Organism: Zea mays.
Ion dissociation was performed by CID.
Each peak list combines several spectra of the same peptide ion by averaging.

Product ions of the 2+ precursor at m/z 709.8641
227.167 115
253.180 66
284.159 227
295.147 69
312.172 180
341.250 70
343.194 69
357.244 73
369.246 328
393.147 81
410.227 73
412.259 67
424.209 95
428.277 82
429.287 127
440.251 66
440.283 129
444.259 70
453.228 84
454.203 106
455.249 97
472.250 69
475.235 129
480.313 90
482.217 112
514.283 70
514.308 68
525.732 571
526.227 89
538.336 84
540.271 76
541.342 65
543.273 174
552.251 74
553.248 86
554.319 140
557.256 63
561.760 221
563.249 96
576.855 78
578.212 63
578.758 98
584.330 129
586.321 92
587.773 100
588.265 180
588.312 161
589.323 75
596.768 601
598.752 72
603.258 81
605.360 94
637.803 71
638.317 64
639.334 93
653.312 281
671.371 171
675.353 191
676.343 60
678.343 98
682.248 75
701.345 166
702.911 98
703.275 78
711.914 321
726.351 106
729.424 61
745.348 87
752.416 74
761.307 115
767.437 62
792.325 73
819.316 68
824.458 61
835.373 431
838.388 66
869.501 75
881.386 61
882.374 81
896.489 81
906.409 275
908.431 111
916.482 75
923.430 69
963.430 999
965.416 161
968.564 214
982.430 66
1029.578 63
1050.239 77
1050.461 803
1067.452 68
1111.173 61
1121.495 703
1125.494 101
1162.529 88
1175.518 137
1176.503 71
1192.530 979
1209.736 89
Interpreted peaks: 312.172: y2, 475.235: y3, 588.312: y4, 675.353: y5, 835.373: y6, 906.409: y7, 963.430: y8, 482.217: y8++, 1050.461: y9, 525.732: y9++, 1121.495: y10, 1192.530: y11, 596.768: y11++, 653.312: y12++, 369.246: b4, 584.330: b7, 295.147: y2-NH3, 552.251: y10-H2O++, 1175.518: y11-NH3, 726.351: b8-H2O, 341.250: a4, 701.345: prec-NH3++, 343.194: IAAS internal, 526.227: y9++ isotope, 589.323: y4 isotope, 1176.503: y11-NH3 isotope
Best match: LIAASGAC[+57.0215]SLYHR
P(correct): 99%
Formula: C61H99N19O18S | Matched intensity: 53% | Bonds covered: 11 of 12 | Protein's organism: Zea mays